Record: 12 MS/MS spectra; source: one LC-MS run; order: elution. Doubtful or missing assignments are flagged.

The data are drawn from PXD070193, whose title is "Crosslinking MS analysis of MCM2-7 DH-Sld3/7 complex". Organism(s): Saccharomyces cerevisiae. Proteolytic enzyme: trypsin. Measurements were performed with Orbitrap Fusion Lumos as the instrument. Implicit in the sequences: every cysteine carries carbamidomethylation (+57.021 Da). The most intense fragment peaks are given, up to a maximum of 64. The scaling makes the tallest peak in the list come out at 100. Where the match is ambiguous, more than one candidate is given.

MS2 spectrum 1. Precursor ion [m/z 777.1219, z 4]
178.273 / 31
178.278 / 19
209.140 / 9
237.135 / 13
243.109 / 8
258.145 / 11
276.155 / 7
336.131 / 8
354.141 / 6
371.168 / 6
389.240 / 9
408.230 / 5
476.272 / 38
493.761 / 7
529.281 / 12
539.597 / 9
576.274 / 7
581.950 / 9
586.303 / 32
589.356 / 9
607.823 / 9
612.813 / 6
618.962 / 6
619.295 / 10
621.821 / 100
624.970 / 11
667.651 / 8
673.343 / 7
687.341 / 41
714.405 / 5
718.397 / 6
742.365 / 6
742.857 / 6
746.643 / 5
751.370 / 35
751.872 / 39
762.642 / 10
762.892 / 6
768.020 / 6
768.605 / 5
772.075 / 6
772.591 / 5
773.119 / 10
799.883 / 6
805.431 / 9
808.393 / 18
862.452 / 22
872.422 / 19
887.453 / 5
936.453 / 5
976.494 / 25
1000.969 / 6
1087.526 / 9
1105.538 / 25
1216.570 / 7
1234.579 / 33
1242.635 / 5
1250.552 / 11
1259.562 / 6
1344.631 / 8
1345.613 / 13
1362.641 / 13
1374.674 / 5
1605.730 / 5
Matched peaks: 209.14 a2 | 237.14 b2 | 243.11 internal-QN | 258.15 y2-18 | 276.16 y2 | 371.17 internal-QNQ | 389.24 y3 | 408.23 b7^2 | 476.27 y4 | 493.76 b9^2 | 529.28 b10^2 | 581.95 b16^3 | 586.30 b11^2 | 589.36 y5 | 612.81 b12-18^2 | 621.82 b12^2 | 667.65 b18^3 | 687.34 b13^2 | 714.41 b6 | 718.40 y6 | 742.37 b14-18^2 | 742.86 b14-17^2 | 751.37 b14^2 | 751.87 b14^2 M+1 | 799.88 b15-17^2 | 805.43 y7 | 808.39 b15^2 | 862.45 y8 | 872.42 b16^2 | 936.45 b17^2 | 976.49 y9 | 1000.97 b18^2 | 1087.53 y10-18 | 1105.54 y10 | 1216.57 y11-18 | 1234.58 y11 | 1242.64 b12 | 1250.55 b23-17^2 | 1344.63 y12-18 | 1345.61 y12-17 | 1362.64 y12
Rank 1: HVINIHTGNANAMQNQQEENGSEISIEK (almost certain)
Modified residues: none
Precursor mass error: +0.1 ppm
Intensity explained: 77%
Protein match: Minichromosome maintenance protein 5 (MCM5, P29496)
Location: 571-598
Order not shown by the fragments: H1-V2, I3-H6, G8-N9, E27-K28

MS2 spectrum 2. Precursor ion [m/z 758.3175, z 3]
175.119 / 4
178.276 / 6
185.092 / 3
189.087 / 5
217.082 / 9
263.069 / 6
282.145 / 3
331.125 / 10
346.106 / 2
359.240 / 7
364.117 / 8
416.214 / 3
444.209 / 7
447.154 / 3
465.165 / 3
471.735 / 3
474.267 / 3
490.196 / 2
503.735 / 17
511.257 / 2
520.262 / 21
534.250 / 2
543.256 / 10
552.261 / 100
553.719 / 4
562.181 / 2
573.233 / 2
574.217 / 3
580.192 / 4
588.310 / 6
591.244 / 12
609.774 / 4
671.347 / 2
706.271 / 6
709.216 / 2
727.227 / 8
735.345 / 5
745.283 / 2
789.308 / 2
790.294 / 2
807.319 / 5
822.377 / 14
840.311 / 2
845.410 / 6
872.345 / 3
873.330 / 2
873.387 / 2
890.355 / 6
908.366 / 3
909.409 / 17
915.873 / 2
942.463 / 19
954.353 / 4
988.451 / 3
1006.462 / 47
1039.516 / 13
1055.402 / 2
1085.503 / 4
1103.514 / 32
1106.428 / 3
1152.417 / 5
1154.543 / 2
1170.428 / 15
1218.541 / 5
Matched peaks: 175.12 y1 | 185.09 internal-PS | 189.09 a2 | 217.08 b2 | 282.15 internal-PPS | 331.13 b3 | 359.24 y3 | 416.21 a4 | 444.21 b4 | 471.74 y9-64^2 | 474.27 y4 | 503.74 y9^2 | 520.26 y10-64^2 | 543.26 y10-18^2 | 552.26 y10^2 | 588.31 y5 | 609.77 y11^2 | 671.35 y6-64 | 735.35 y6 | 822.38 y7 | 845.41 y8-64 | 909.41 y8 | 942.46 y9-64 | 988.45 y9-18 | 1006.46 y9 | 1039.52 y10-64 | 1055.40 b9 | 1085.50 y10-18 | 1103.51 y10 | 1152.42 b10-18 | 1154.54 y11-64 | 1170.43 b10 | 1218.54 y11
Rank 1: SENLM[Dioxidation]DTTMDPPSSM[Oxidation]NDALR (about even); or SENLMDTTM[Dioxidation]DPPSSM[Oxidation]NDALR (less likely)
Protein match: DNA replication licensing factor MCM7 (MCM7, P38132)
Location: 163-182

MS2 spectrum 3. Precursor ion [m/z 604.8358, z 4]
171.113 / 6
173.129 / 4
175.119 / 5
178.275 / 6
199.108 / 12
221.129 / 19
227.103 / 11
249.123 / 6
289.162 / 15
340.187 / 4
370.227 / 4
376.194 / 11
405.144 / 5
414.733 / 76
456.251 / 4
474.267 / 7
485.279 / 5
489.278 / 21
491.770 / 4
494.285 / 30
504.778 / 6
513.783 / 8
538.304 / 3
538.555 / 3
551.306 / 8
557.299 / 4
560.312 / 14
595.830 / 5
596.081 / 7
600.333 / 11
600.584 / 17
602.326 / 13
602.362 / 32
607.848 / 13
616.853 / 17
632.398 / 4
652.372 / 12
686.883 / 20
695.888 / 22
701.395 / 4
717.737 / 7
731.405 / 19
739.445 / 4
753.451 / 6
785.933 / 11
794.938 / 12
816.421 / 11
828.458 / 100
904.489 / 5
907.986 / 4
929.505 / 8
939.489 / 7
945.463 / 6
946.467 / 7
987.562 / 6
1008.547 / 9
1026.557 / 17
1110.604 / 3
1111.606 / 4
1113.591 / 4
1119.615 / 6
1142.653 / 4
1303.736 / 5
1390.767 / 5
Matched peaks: 171.11 internal-PT-28 | 175.12 y1 | 199.11 internal-PT | 227.10 internal-PE | 340.19 internal-PEL | 376.19 y3 | 414.73 y7^2 | 456.25 y8-18^2 | 489.28 y4 | 504.78 y9-18^2 | 513.78 y9^2 | 557.30 y10^2 | 602.36 y5 | 731.41 y6 | 828.46 y7 | 929.51 y8 | 1026.56 y9 | 1113.59 y10
Rank 1: VDANLFSRKSIASPTPELLNSR selected as M+1 (highly likely)
Modified residues: none
Intensity explained: 46%
Protein match: DNA replication regulator SLD3 (SLD3, P53135)
Location: 473-494
Order not shown by the fragments: V1-A12, N20-S21

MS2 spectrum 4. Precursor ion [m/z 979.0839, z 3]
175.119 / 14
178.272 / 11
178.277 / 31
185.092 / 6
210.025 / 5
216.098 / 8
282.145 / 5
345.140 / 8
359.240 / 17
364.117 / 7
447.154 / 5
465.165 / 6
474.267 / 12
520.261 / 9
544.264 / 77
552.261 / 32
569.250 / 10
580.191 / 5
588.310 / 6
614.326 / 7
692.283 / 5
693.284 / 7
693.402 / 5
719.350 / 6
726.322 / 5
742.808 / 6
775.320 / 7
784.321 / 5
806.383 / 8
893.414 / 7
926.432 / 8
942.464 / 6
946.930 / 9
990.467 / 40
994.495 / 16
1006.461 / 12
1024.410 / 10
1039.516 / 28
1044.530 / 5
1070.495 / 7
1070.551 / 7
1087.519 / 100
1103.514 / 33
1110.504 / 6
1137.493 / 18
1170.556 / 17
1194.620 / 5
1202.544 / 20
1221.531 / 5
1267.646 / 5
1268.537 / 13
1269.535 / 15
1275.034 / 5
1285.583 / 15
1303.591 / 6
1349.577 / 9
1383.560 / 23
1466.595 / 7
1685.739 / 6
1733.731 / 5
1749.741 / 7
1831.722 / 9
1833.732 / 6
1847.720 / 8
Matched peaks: 175.12 y1 | 185.09 internal-PS | 216.10 b2 | 282.15 internal-PPS | 345.14 b3 | 359.24 y3 | 364.12 internal-TM[Oxidation]D | 465.17 internal-DTTM[Oxidation] | 474.27 y4 | 520.26 b9-98^2 | 544.26 y10^2 | 569.25 b9^2 | 588.31 y5 | 614.33 b5 | 692.28 b11^2 | 719.35 y6 | 742.81 b12^2 | 784.32 b13-18^2 | 806.38 y7 | 893.41 y8 | 926.43 b8-98 | 990.47 y9 | 1024.41 b8 | 1039.52 b9-98 | 1070.50 y10-17 | 1087.52 y10 | 1137.49 b9 | 1170.56 b10-98 | 1202.54 y11 | 1268.54 b10 | 1269.54 b10 M+1 | 1275.03 b23-98^2 | 1285.58 b11-98 | 1349.58 y12 | 1383.56 b11 | 1466.60 b12-18 | 1749.74 b15-98 | 1847.72 b15
Rank 1: TNEIRS[Phospho]ENLMDTTM[Oxidation]DPPSSMNDALR selected as M+1 (almost certain)
Modified residues: phosphorylation on S6 and oxidation on M14
Intensity explained: 70%
Protein match: DNA replication licensing factor MCM7 (MCM7, P38132)
Location: 158-182
Order not shown by the fragments: T1-N2, I4-R5, S6-N8, A23-L24

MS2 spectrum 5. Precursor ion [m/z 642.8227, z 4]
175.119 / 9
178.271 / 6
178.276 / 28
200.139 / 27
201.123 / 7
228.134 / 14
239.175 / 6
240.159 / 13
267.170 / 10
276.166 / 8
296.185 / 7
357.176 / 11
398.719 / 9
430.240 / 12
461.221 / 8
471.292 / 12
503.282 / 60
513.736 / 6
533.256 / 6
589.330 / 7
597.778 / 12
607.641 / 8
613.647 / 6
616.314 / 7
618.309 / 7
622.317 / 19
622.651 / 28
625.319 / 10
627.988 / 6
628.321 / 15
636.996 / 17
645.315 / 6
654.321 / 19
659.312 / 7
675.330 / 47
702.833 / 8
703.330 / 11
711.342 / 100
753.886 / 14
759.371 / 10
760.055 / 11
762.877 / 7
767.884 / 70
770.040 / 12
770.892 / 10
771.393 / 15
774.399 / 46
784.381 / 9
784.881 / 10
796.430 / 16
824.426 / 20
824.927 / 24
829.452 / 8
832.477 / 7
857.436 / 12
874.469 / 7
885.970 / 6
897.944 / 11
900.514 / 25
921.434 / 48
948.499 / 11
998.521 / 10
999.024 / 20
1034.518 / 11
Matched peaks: 200.14 a2 | 201.12 y2-17 | 228.13 b2 | 357.18 b3 | 461.22 y9^2 | 503.28 y5 | 597.78 b11^2 | 618.31 y6 | 622.32 y12-18^2 | 645.32 b12-18^2 | 654.32 b12^2 | 675.33 y7 | 702.83 b13-17^2 | 703.33 b13-17^2 M+1 | 711.34 b13^2 | 759.37 b14-17^2 | 767.88 b14^2 | 774.40 y8 | 784.38 b22^3 | 824.43 b15^2 | 824.93 b15^2 M+1 | 857.44 y9-64 | 897.94 b16^2 | 921.43 y9 | 1034.52 y10
Rank 1: NLEN[Deamidated]GSHLRGDINILM[Oxidation]VGDPSTAK (highly likely)
Modified residues: deamidation on N4 and oxidation on M16
Precursor mass error: -1.3 ppm
Intensity explained: 59%
Protein match: DNA replication licensing factor MCM3 (MCM3, P24279)
Location: 392-415
Order not shown by the fragments: N1-L2, N4-D11, P20-T22, A23-K24

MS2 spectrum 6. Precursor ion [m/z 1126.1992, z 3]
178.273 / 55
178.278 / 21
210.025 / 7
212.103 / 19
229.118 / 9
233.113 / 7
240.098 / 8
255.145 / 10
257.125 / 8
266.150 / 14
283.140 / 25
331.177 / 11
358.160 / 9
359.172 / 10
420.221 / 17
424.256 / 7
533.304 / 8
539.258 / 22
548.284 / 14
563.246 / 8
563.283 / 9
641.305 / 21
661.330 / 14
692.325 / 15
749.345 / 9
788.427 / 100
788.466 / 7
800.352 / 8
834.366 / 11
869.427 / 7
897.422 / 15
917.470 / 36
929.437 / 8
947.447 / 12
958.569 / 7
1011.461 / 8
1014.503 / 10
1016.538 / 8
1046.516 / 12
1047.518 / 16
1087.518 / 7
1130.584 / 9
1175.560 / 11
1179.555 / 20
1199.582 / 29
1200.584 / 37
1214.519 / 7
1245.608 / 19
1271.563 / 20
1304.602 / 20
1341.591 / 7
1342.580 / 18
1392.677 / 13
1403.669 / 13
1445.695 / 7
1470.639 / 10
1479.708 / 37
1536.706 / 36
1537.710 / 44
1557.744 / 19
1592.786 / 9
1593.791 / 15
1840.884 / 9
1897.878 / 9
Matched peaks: 420.22 y4 | 424.26 b4 | 533.30 y5 | 788.43 y8 | 917.47 y9 | 1016.54 y10 | 1130.58 y11 | 1214.52 b12 | 1245.61 y12 | 1342.58 b13 | 1392.68 y13 | 1470.64 b14 | 1479.71 y14 | 1592.79 y15 | 1593.79 y15 M+1 | 1897.88 b18
Rank 1: LPNVSSAGQ[Deamidated]DDEQQQSVISFDNVEPGTISTGR (more likely than not); or LPNVSSAGQDDEQQ[Deamidated]QSVISFDNVEPGTISTGR (less likely)

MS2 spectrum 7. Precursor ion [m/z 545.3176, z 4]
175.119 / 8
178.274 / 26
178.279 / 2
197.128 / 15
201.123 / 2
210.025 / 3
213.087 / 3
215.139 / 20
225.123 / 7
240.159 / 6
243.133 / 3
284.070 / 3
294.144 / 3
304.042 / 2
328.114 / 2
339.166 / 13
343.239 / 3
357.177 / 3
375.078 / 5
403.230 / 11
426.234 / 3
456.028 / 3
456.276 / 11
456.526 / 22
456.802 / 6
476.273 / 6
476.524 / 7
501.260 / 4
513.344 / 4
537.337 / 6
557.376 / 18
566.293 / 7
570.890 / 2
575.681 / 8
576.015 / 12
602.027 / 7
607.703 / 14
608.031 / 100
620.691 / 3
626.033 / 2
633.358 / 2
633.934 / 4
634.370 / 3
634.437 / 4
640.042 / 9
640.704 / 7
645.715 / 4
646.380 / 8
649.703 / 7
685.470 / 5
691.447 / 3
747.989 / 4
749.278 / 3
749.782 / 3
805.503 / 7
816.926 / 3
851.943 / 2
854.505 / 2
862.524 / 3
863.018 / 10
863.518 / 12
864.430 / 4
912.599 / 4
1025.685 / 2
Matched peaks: 175.12 y1 | 213.09 internal-PN[Deamidated] | 215.14 a2 | 225.12 b2-18 | 243.13 b2 | 328.11 internal-PN[Deamidated]D | 339.17 b3-18 | 343.24 y6^2 | 357.18 b3 | 456.28 y16^4 | 456.53 y16^4 M+1 | 456.80 y8^2 | 513.34 y9^2 | 537.34 y14^3 | 557.38 y5 | 575.68 y15^3 | 576.02 y15^3 M+1 | 608.03 y16^3 | 633.93 y11^2 | 634.44 y11^2 M+1 | 685.47 y6 | 691.45 y12^2 | 747.99 y13^2 | 805.50 y14^2 | 854.51 y15-17^2 | 863.02 y15^2 | 863.52 y15^2 M+1 | 912.60 y8 | 1025.69 y9
Rank 1: ELNPN[Deamidated]DIDKLINLKGLVLR (highly likely)
Modified residues: deamidation on N5
Precursor mass error: -0.3 ppm
Intensity explained: 61%
Protein match: DNA replication licensing factor MCM4 (MCM4, P30665)
Location: 316-334
Order not shown by the fragments: E1-L2, K9-L10, N12-L13, G15-L18

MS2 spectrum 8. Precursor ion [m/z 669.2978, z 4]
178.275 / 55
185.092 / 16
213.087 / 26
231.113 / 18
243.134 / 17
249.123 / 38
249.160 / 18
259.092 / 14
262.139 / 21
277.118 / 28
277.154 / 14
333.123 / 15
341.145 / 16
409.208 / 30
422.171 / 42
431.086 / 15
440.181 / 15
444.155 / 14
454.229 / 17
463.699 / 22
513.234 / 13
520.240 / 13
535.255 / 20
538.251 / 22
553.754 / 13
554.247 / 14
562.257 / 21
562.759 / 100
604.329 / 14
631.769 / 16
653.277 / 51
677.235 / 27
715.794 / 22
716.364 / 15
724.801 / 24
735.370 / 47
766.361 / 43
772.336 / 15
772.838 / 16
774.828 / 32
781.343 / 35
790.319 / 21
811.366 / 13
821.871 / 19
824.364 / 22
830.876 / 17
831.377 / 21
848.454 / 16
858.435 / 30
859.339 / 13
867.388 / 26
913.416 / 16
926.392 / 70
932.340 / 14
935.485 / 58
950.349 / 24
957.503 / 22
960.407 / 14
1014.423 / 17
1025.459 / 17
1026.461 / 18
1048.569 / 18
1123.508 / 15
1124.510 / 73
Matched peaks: none
Rank 1: unassigned

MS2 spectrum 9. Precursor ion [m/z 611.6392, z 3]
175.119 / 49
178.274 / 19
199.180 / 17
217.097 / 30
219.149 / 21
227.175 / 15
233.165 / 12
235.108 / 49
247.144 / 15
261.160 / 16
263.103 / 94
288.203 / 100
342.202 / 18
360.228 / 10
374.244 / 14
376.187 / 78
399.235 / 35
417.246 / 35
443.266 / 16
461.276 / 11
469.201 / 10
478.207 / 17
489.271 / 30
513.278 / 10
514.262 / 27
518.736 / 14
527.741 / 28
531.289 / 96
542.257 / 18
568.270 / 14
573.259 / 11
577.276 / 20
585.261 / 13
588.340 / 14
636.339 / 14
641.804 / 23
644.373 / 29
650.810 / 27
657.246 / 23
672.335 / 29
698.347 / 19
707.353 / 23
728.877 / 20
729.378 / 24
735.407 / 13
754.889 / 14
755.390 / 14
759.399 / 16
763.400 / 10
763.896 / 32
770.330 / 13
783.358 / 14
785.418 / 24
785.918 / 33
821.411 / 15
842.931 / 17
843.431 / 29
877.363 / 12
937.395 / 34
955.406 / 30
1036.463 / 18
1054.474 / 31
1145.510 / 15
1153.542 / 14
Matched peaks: 175.12 y1 | 199.18 internal-LL-28 | 219.15 internal-FV-28 | 227.18 internal-LL | 233.17 internal-LF-28 | 235.11 a2 | 247.14 internal-FV | 261.16 internal-LF | 263.10 b2 | 288.20 y2 | 342.20 internal-DLL | 360.23 internal-LFV | 374.24 internal-LLF | 376.19 b3 | 399.24 y3-18 | 417.25 y3 | 461.28 a4 | 489.27 b4 | 513.28 y4-18 | 514.26 y4-17 | 531.29 y4 | 636.34 b5 | 644.37 y5 | 735.41 b6 | 759.40 y6
Rank 1: FDLLFVVTDDINEIR with an aluminium ion in place of three protons (+23.958 Da) (unlocalised) (highly likely)
Protein match: DNA replication licensing factor MCM3 (MCM3, P24279)
Location: 543-557

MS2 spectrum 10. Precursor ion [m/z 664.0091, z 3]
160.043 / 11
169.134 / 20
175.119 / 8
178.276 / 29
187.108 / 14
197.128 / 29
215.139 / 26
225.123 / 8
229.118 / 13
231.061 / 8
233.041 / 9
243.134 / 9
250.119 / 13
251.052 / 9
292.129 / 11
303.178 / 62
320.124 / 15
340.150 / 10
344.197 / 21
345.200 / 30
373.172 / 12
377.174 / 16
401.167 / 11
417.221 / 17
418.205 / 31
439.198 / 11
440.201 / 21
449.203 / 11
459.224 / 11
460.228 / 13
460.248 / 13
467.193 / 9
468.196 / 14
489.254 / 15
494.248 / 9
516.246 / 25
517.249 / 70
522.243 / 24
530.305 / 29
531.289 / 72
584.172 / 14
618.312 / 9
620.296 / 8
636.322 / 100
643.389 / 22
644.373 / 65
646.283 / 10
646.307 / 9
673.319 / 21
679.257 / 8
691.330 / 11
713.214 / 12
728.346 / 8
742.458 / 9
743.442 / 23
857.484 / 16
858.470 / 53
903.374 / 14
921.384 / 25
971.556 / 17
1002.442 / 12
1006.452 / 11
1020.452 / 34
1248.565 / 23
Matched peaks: 175.12 y1 | 215.14 a2 | 225.12 b2-18 | 243.13 b2 | 303.18 y2 | 340.15 b3-18 | 401.17 internal-K[Acetyl]DD | 417.22 y3 | 449.20 internal-DYK[Acetyl] | 530.31 y4 | 643.39 y5 | 673.32 b5-18 | 691.33 b5 | 742.46 y6 | 857.48 y7 | 903.37 b7-18 | 921.38 b7 | 1002.44 b8-18 | 1020.45 b8 | 1248.57 b10
Rank 1: EIDYK[Acetyl]DDVLDVILNQR (highly likely)
Modified residues: acetylation on K5
Precursor mass error: -0.0 ppm
Intensity explained: 29%
Protein match: DNA replication licensing factor MCM7 (MCM7, P38132)
Location: 131-146
Order not shown by the fragments: E1-I2, D3-K5

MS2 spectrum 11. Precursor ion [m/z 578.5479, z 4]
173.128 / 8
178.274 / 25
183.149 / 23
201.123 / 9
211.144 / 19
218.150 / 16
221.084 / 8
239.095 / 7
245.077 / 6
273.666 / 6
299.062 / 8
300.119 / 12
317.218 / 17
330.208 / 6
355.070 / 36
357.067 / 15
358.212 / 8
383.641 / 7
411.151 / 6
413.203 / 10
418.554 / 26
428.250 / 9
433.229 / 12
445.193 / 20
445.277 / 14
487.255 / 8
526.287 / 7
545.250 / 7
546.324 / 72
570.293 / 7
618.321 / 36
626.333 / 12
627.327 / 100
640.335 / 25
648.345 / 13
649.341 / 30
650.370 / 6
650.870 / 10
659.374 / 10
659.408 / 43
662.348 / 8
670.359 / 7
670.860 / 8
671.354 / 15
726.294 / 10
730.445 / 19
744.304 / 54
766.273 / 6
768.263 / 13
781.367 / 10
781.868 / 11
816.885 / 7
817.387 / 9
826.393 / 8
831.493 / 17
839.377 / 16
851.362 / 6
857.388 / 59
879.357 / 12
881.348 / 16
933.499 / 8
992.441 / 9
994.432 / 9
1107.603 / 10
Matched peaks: 173.13 a2 | 201.12 b2 | 218.15 y2 | 273.67 y5^2 | 317.22 y3 | 330.21 y6^2 | 358.21 internal-PLF | 428.25 y4-17 | 445.19 b4 | 445.28 y4 | 487.26 internal-PLFE | 546.32 y5 | 650.37 y12-18^2 | 659.37 y12^2 | 659.41 y6 | 730.45 y7 | 768.26 b7 | 831.49 y8 | 881.35 b8 | 994.43 b9 | 1107.60 y10
Rank 1: LSDEPSDIIPLFETAITQVAK with an aluminium ion in place of three protons (+23.958 Da); the site is not settled (highly likely)
Protein match: Minichromosome maintenance protein 5 (MCM5, P29496)
Location: 79-99

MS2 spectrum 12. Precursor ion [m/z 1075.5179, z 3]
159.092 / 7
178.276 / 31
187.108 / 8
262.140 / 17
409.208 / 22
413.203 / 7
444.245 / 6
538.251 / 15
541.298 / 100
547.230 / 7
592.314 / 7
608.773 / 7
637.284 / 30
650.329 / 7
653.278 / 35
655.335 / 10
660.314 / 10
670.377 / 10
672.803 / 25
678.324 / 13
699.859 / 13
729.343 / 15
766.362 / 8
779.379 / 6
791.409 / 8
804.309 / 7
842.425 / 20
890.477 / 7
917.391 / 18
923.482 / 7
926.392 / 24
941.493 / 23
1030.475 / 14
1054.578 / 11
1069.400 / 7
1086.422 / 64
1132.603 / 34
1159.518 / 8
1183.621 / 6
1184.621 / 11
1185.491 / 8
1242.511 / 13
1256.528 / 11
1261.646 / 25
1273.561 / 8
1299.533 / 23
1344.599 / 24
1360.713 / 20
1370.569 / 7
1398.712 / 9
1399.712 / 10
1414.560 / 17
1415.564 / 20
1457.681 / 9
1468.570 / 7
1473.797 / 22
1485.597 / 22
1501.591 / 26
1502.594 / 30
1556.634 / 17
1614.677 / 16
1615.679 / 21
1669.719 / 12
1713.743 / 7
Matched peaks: 187.11 a2 | 262.14 y2 | 409.21 y3 | 413.20 b7-17^2 | 538.25 y4 | 592.31 b10^2 | 653.28 y5 | 655.34 b12-18^2 | 699.86 b13^2 | 729.34 b6 | 766.36 y6 | 842.43 b7 | 923.48 b8-18 | 926.39 y7 | 941.49 b8 | 1054.58 b9 | 1069.40 y8-17 | 1086.42 y8 | 1183.62 b10 | 1185.49 y9 | 1242.51 y10 | 1299.53 y11 | 1398.71 b13 | 1399.71 b13 M+1 | 1414.56 y12 | 1415.56 y12 M+1 | 1501.59 y13 | 1502.59 y13 M+1 | 1614.68 y14 | 1615.68 y14 M+1 | 1713.74 y15
Rank 1: DVDTK[Acetyl]QLVLESGALVLSDGGVCCIDEFDK (highly likely)
Modified residues: acetylation on K5
Precursor mass error: +1.7 ppm
Intensity explained: 49%
Protein match: DNA replication licensing factor MCM4 (MCM4, P30665)
Location: 608-636
Order not shown by the fragments: D1-Q6, S11-A13, D28-K29